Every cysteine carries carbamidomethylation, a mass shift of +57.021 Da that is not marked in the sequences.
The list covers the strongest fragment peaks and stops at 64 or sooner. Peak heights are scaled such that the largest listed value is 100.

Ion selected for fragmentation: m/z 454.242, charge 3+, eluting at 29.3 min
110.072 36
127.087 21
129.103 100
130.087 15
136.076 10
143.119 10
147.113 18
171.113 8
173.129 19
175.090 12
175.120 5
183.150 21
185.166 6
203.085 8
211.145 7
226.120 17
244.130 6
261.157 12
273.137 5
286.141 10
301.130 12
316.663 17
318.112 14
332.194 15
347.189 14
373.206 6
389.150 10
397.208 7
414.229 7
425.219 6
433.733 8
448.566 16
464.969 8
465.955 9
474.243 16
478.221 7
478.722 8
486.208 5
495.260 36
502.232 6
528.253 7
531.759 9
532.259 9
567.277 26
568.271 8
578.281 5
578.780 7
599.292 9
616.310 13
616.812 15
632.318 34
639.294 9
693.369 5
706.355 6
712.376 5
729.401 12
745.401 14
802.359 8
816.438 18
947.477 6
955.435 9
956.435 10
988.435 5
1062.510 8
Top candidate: KVADMALHYANK, 0.99
Mods: none; Chemical formula: C60H97N17O17S; Calculated monoisotopic mass: 1359.6969 Da; Explained intensity: 74%; Taxon: Homo sapiens; Observed mass: 1359.704 Da; Order not shown by the fragments: none
Peak annotations: H immonium at 110.07, y1-H2O at 129.10, y1-NH3 at 130.09, Y immonium at 136.08, int. VA-CO at 143.12, y1 at 147.11, int. VA at 171.11, int. MA-CO at 175.09, int. MA at 203.09, b2-NH3 at 211.15, y2-NH3 at 244.13, y2 at 261.16, int. HY-CO at 273.14, int. VAD at 286.14, int. HY at 301.13, y5 2+ at 316.66, int. ADM at 318.11, y3 at 332.19, y6 2+ at 373.21, int. ADMA at 389.15, b4-NH3 at 397.21, b8-NH3 2+ at 425.22, b8 2+ at 433.73, prec-NH3 3+ at 448.57, y8 2+ at 474.24, int. HYAN at 486.21, y4 at 495.26, b5-NH3 at 528.25, y9 2+ at 531.76, y9 2+ isotope at 532.26, y10 2+ at 567.28, b6-NH3 at 599.29, b6 at 616.31, y11 2+ at 616.81, y5 at 632.32, b7-NH3 at 712.38, b7 at 729.40, y6 at 745.40, y7 at 816.44, y8 at 947.48, y9 at 1062.51

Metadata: The material is from Homo sapiens. For these spectra the fragmentation method was HCD.